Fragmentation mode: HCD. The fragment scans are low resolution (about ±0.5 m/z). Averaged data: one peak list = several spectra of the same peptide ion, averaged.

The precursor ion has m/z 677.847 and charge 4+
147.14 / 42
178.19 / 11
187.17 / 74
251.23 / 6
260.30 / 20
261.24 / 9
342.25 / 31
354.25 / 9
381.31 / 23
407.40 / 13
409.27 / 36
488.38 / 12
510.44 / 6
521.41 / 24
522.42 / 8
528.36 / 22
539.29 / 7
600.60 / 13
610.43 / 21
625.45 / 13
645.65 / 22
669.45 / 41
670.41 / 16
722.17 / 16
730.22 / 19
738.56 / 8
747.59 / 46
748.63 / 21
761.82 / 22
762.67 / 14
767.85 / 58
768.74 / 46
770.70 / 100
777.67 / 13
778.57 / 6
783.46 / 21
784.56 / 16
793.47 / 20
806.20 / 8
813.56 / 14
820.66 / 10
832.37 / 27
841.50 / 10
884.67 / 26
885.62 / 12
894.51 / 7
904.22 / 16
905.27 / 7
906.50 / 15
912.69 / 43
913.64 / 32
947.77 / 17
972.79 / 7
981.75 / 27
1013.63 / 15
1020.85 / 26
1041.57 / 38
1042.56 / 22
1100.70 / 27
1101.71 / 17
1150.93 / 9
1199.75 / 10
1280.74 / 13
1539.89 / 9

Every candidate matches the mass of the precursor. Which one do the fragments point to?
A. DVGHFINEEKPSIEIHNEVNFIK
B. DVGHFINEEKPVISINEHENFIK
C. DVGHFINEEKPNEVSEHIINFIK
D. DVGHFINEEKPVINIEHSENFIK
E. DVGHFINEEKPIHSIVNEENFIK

Choice C (DVGHFINEEKPNEVSEHIINFIK).

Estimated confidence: secure, 99%
Identified fragments: 147.14 y1 | 260.30 y2 | 407.40 y3 | 521.41 y4 | 747.59 y6 | 884.67 y7 | 1013.63 y8 | 1100.70 y9 | 1199.75 y10 | 600.60 y10^2 | 722.17 y12^2 | 1539.89 y13 | 770.70 y13^2 | 1020.85 y17^2 | 1150.93 y19^2 | 767.85 y19^3 | 813.56 y20^3 | 832.37 y21^3 | 409.27 b4 | 669.45 b6 | 783.46 b7 | 1041.57 b9 | 981.75 b17^2 | 730.22 b19^3 | 539.29 b5-17 | 894.51 b8-18 | 904.22 b16-18^2 | 972.79 b17-18^2 | 187.17 a2 | 381.31 a4 | 528.36 a5 | 912.69 b8 or b16^2 | 522.42 y4 isotope | 670.41 b6 isotope | 748.63 y6 isotope | 885.62 y7 isotope | 1042.56 b9 isotope | 1101.71 y9 isotope